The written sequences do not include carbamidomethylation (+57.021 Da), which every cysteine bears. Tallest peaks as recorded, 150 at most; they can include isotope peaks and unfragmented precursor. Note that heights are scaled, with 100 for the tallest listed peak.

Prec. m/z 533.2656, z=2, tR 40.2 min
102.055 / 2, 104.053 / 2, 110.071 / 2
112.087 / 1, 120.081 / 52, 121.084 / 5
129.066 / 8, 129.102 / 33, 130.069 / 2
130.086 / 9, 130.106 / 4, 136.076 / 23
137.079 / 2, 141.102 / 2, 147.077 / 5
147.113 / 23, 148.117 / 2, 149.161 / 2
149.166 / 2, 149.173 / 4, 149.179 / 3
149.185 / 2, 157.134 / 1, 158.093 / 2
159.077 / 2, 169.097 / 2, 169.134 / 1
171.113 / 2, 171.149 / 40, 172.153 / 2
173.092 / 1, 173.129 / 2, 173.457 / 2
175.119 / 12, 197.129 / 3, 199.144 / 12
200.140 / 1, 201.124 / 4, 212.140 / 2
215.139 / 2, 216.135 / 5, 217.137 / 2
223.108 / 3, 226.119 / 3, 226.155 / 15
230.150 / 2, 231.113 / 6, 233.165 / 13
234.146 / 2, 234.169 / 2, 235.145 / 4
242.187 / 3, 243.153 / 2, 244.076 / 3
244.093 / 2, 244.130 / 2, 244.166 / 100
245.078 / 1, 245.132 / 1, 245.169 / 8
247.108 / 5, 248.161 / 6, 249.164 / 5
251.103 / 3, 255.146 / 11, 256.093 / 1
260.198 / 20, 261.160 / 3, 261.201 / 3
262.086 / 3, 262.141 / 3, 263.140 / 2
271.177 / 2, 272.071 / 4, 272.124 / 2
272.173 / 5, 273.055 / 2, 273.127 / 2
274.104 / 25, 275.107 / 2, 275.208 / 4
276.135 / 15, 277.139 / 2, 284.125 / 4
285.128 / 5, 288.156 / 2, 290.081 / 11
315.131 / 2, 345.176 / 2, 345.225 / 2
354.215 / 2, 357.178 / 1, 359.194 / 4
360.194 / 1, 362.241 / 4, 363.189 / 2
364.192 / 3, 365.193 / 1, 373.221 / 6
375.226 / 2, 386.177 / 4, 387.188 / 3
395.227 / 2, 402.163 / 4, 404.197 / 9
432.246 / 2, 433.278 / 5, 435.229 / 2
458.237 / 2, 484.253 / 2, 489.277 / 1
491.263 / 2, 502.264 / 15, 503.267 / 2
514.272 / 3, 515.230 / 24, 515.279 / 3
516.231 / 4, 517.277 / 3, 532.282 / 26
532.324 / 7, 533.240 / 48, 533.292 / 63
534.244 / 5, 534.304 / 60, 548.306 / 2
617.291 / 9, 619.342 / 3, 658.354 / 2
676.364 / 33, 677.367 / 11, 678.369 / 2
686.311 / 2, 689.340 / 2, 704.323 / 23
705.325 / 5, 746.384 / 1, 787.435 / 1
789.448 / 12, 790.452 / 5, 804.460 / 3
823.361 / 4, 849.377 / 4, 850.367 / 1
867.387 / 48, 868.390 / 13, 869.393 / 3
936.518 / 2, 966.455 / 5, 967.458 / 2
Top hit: VVYSDETPR (confidence 0.99)
Modified residues: none
Chemical formula: C46H72N12O17
Calculated monoisotopic mass: 1064.5138 Da
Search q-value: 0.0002
Protein match: ThiF family protein (HMPREF0397_0601, D5RBL6)
Protein positions: 186-194
Species: Fusobacterium nucleatum
Labelled peaks:
- 175.12: y1
- 272.17: y2
- 373.22: y3
- 502.26: y4
- 617.29: y5
- 704.32: y6
- 867.39: y7
- 966.46: y8
- 199.14: b2
- 158.09: y1-NH3
- 255.15: y2-NH3
- 484.25: y4-H2O
- 686.31: y6-H2O
- 849.38: y7-H2O
- 850.37: y7-NH3
- 171.15: a2
- 102.06: Imm-E
- 112.09: Imm-R-NH3
- 136.08: Imm-Y
- 137.08: Imm-Y isotope
- 172.15: a2 isotope
- 503.27: y4 isotope
- 705.33: y6 isotope
- 868.39: y7 isotope
- 869.39: y7 2nd isotope
- 967.46: y8 isotope

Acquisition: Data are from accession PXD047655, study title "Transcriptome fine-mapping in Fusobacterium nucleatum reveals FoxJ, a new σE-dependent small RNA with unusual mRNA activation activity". Source organism: Fusobacterium nucleatum subsp. nucleatum ATCC 23726. The peptides result from digestion with trypsin. Spectra from Orbitrap Fusion, fragmentation method HCD.